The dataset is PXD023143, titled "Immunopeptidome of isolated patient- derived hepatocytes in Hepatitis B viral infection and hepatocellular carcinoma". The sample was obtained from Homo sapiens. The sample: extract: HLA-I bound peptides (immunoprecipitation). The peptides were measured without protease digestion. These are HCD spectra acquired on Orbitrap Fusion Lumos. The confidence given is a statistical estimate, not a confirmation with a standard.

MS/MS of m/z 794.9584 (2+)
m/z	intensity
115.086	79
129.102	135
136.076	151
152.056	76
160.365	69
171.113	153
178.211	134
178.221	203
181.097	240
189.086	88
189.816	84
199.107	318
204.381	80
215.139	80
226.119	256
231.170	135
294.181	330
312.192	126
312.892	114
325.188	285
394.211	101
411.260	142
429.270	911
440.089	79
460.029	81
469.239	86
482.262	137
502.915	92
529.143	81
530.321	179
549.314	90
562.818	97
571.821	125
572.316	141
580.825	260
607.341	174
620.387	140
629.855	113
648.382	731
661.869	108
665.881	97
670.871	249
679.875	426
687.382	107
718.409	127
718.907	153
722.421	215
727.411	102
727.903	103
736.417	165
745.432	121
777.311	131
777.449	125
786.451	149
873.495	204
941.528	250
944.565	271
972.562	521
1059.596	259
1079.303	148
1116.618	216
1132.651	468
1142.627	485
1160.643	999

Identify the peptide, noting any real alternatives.
YTRKVPQVSTPTLV (high, 99%)

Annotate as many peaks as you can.
136.076 (imm Y); 171.113 (internal-TP-CO); 181.097 (internal-TP-H2O); 189.086 (internal-ST); 199.107 (internal-TP); 215.139 (internal-TL); 226.119 (internal-PQ); 231.170 (y2); 294.181 (internal-PTL-H2O); 312.192 (internal-PTL); 325.188 (internal-VPQ); 411.260 (y4-H2O); 429.270 (y4); 530.321 (y5); 549.314 (b4); 571.821 (b10-H2O^2); 572.316 (b10-NH3^2); 580.825 (b10^2); 620.387 (a5); 648.382 (b5); 670.871 (b12-H2O^2); 679.875 (b12^2); 727.903 (b13-NH3^2); 736.417 (b13^2); 745.432 (b6); 873.495 (b7); 941.528 (y9); 944.565 (a8); 972.562 (b8); 1059.596 (b9); 1132.651 (a10); 1142.627 (b10-H2O); 1160.643 (b10)

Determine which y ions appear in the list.
y2, y4, y5 and y9.

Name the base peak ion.
m/z 1160.643 is labelled b10, which refers to the first 10 residues (YTRKVPQVST), charge 1+.